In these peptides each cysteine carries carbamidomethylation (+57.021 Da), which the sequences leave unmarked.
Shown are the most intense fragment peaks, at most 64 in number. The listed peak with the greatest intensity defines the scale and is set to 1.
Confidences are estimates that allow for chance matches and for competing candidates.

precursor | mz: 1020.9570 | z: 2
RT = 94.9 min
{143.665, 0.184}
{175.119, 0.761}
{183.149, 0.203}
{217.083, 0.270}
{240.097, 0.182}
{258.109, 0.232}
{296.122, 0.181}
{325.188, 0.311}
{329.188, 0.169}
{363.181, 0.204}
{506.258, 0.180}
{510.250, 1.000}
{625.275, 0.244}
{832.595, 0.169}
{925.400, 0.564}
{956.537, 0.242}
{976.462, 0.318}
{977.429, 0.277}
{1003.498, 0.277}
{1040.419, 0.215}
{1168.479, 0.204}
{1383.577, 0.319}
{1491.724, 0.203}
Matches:
1) LSSEQLSQQDHYDFGMR, probability 99%
Molecular formula: C86H129N25O31S | Calculated mass: 2039.9007 Da | Mass error: -0.6 ppm | Backbone bonds with an ion: 8 of 16 | Protein match: AAA+ ATPase domain-containing protein (CHLRE_14g627576v5, A0A2K3CYE9) | Protein positions: 1672-1688 | Taxon: Chlamydomonas reinhardtii | Observed mass: 2039.899 Da | Residues the ladder does not order: L1-L6, S7-Q8, H11-Y12, G15-M16
Fragment annotation:
y4: 510.250
y1: 175.119
y7: 925.400
y11: 1383.577
int SE: 217.083
y5: 625.275
int EQ: 258.109
y8: 1040.419
y9: 1168.479
y3: 363.181
int EQ-H2O: 240.097

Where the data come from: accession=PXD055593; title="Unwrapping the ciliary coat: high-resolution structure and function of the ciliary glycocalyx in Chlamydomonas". The material is from Chlamydomonas reinhardtii. Sample details: strain: M32; genotype: wild type; material: isolated cilia. Digestion of the proteins employed trypsin. Acquisition: HCD on Q Exactive HF.